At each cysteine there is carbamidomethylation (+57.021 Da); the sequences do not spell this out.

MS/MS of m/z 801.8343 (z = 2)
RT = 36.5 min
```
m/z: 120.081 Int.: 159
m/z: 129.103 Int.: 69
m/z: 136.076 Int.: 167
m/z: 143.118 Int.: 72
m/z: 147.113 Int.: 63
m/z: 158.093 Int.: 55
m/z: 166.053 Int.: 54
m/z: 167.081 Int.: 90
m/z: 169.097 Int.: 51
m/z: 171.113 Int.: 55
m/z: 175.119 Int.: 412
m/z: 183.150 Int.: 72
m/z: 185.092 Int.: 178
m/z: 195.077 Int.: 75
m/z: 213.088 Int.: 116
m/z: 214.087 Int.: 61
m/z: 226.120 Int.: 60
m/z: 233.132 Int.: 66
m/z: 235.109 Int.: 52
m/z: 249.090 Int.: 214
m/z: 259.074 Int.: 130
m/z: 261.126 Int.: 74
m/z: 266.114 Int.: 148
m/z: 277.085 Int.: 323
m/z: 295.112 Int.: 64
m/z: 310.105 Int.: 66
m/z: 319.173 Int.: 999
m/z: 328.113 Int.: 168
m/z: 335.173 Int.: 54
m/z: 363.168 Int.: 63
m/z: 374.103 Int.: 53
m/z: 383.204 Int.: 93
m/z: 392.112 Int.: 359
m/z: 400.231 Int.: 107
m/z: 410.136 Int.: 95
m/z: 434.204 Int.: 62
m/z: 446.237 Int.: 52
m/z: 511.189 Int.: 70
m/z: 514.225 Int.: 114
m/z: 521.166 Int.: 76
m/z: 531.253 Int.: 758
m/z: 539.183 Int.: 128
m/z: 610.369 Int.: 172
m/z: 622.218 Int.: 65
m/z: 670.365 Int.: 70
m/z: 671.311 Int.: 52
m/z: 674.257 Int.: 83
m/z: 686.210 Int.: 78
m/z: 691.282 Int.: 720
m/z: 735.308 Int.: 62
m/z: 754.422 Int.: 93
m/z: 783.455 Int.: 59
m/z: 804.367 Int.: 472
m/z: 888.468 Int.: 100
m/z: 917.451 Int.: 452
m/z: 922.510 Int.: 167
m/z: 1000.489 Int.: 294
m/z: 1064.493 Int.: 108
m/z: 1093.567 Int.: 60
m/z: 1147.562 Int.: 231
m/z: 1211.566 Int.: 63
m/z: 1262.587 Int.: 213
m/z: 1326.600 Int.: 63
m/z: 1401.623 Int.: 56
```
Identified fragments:
175.12 y1
319.17 y3
434.20 y4
531.25 y5
691.28 y6
804.37 y7
917.45 y8
1064.49 y9
1211.57 y10
277.09 b2
392.11 b3
539.18 b4
686.21 b5
158.09 y1-NH3
514.23 y5-NH3
674.26 y6-NH3
1000.49 y9-CH4SO
1147.56 y10-CH4SO
1262.59 y11-CH4SO
213.09 b2-CH4SO
259.07 b2-H2O
328.11 b3-CH4SO
374.10 b3-H2O
521.17 b4-H2O
622.22 b5-CH4SO
249.09 a2
511.19 a4
233.13 internal M[Oxidation]L-CO
261.13 internal M[Oxidation]L
295.11 internal FM[Oxidation]
410.14 internal DFM[Oxidation]
120.08 Imm-F
Leading candidate: M[Oxidation]EDFM[Oxidation]LLCPDGSR
How sure: confident, 99%
Mods: oxidation on M1 and oxidation on M5
Molecular formula: C65H103N17O24S3
Calculated mass: 1601.6524 Da
Share of listed intensity explained: 73%
Cleavages seen: 10 of 12
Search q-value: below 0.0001
Source protein: Serotransferrin (TF, A0ABI7XZV6)
Location: 585-597
Organism: Felis catus
Residues whose order the peaks leave open: M1-E2, G11-S12

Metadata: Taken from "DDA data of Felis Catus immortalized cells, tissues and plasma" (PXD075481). Sample from Felis catus. For digestion, trypsin was used. Instrument: Q Exactive HF; fragmentation: HCD.